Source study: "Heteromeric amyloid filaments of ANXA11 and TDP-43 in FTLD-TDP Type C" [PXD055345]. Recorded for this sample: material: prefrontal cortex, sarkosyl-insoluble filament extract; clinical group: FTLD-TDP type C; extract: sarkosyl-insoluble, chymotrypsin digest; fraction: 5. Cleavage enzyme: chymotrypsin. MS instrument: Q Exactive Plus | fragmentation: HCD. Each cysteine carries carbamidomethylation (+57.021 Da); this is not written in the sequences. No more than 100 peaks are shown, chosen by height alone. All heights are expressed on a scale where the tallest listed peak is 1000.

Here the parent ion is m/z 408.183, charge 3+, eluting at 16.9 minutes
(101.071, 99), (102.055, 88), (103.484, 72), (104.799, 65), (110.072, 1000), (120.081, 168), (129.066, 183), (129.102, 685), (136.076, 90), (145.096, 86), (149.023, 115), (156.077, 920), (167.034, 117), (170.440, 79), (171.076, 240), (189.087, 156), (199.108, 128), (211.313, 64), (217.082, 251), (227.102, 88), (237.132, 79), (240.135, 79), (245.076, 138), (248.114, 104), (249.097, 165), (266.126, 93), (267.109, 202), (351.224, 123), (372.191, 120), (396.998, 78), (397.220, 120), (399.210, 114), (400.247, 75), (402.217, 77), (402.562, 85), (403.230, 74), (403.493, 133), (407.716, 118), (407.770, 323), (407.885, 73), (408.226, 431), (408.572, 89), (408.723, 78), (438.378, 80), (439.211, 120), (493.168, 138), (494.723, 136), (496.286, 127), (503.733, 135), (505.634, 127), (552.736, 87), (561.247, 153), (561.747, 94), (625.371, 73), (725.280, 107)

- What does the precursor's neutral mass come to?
  1221.527 Da [(m/z − 1.00728) × 3].

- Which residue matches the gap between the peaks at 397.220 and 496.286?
  The observed gap, 99.066, agrees with the residue mass of valine (V), 99.068.

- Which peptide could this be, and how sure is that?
  #1 TDEDEHVIQH (very strong)

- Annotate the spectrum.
  y1 156.077
y3 397.220
y4 496.286
y7^2+ 439.211
y8^2+ 503.733
y9^2+ 561.247
b2 217.082
y2-H2O 266.126
y2-NH3 267.109
y4-NH3^2+ 240.135
y8-H2O^2+ 494.723
y9-NH3^2+ 552.736
a2 189.087
DE internal 245.076
imm Q 101.071
imm E 102.055
imm H 110.072
y9^2+ iso1 561.747